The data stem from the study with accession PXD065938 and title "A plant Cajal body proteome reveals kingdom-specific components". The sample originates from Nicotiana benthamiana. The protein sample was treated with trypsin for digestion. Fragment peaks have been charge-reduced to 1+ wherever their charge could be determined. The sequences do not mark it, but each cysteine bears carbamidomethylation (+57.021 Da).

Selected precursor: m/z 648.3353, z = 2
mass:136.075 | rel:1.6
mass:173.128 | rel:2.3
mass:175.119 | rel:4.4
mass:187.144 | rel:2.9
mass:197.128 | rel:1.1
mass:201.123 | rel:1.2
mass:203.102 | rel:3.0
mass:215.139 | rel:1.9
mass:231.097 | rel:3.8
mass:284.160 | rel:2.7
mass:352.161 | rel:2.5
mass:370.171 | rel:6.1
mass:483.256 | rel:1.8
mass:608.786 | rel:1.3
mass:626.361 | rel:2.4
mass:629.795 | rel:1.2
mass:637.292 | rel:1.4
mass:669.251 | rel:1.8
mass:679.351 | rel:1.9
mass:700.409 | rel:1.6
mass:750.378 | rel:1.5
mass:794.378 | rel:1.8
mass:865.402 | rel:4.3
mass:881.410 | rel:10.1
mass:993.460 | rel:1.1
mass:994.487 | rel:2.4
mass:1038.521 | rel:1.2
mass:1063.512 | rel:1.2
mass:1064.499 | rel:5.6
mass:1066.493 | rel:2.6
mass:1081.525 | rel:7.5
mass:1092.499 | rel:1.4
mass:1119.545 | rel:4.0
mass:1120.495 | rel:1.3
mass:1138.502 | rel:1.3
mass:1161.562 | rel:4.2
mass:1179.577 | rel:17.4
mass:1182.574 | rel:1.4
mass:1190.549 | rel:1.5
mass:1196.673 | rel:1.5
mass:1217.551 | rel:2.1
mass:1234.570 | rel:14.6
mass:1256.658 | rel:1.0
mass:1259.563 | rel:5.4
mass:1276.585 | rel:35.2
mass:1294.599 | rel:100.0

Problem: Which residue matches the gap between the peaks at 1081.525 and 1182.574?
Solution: Difference 101.049, in line with threonine (T) (residue mass 101.048).

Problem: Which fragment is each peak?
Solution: [(175.119, "y1"), (679.351, "y5"), (794.378, "y6"), (881.410, "y7"), (994.487, "y8"), (1081.525, "y9"), (1182.574, "y10"), (215.139, "b2"), (1063.512, "y9-H2O"), (1064.499, "y9-NH3"), (197.128, "b2-H2O"), (284.160, "b3-H2O"), (187.144, "a2"), (136.075, "immonium Y")]

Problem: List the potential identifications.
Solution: LTSISDNLNYR
P(correct): 99%

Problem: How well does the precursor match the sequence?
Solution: The theoretical value, m/z 648.3331, yields a relative error of +3.3 ppm.

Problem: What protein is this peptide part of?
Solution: Exosome complex exonuclease RRP44 (LOC104211909, A0A1U7V320, Nicotiana sylvestris), residues 812 to 822; the same sequence is also encoded elsewhere (other genes: 2).